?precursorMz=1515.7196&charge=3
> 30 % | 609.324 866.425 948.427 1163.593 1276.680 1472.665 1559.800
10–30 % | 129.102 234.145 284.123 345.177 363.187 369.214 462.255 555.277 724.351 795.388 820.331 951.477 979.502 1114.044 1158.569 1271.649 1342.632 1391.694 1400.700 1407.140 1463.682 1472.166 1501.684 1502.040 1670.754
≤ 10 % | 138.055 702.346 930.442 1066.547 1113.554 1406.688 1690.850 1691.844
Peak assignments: none made
Plausible peptides: no reliable match

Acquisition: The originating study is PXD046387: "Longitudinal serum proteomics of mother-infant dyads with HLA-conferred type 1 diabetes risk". The sample under study is from Homo sapiens. Experimental condition: material: serum; clinical group: HLA-conferred type 1 diabetes risk. Digestion of the proteins employed trypsin. Data were collected with HCD fragmentation on Q Exactive HF.